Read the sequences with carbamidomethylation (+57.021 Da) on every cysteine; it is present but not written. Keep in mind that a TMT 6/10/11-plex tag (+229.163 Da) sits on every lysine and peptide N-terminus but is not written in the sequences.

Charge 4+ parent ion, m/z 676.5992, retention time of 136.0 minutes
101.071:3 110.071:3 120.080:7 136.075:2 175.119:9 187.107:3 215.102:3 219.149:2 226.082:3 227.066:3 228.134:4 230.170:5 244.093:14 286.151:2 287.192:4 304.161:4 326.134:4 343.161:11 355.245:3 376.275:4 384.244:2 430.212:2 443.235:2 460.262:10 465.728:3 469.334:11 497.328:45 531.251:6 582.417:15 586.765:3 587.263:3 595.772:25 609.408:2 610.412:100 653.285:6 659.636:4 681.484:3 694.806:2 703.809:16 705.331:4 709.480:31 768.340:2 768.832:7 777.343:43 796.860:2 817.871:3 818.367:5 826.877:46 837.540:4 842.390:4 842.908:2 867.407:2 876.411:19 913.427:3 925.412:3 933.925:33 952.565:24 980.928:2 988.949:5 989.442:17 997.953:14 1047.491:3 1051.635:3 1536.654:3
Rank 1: GPLLVQDVVFTDEMAHFDRER, near certain, 99%
Molecular formula: C117[13C]4H188N31[15N]O36S
Monoisotopic mass: 2702.3689 Da
Bond coverage: 18 of 20
Observed mass: 2702.368 Da
Fragment ions:
101.071 3 imm(Q)
110.071 3 imm(H)
120.080 7 imm(F)
136.075 2 ?
175.119 9 y1
187.107 3 DV-CO internal
215.102 3 DV internal
219.149 2 ?
226.082 3 ?
227.066 3 ?
228.134 4 VQ internal
230.170 5 whole tag
244.093 14 QD internal
286.151 2 y2-H2O
287.192 4 b1
304.161 4 y2
326.134 4 ?
343.161 11 VQD internal
355.245 3 ?
376.275 4 ?
384.244 2 b2
430.212 2 y6++
443.235 2 y3-NH3
460.262 10 y3
465.728 3 y7++
469.334 11 a3
497.328 45 b3
531.251 6 y8++
582.417 15 a4
586.765 3 y9-H2O++
587.263 3 y9-NH3++
595.772 25 y9++
609.408 2 ?
610.412 100 b4
653.285 6 y10++
659.636 4 ?
681.484 3 a5
694.806 2 y11-H2O++
703.809 16 y11++
705.331 4 y5-NH3
709.480 31 b5
768.340 2 y12-H2O++
768.832 7 y12-NH3++
777.343 43 y12++
796.860 2 ?
817.871 3 y13-H2O++
818.367 5 y13-NH3++
826.877 46 y13++
837.540 4 b6
842.390 4 y6-NH3
842.908 2 ?
867.407 2 y14-H2O++
876.411 19 y14++
913.427 3 y7-NH3
925.412 3 y15-NH3++
933.925 33 y15++
952.565 24 b7
980.928 2 ?
988.949 5 y16-H2O++
989.442 17 y16-NH3++
997.953 14 y16++
1047.491 3 y17++
1051.635 3 b8
1536.654 3 y12-NH3

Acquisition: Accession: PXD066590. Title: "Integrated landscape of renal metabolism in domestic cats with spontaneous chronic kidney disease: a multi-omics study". Sample: Felis catus. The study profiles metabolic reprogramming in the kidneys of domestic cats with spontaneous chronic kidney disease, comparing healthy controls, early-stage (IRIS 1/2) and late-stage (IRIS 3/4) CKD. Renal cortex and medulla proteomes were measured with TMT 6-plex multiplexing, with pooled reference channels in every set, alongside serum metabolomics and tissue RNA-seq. Sample conditions: material: kidney medulla. The peptides come from proteins digested with trypsin. Instrument: Orbitrap Fusion Lumos.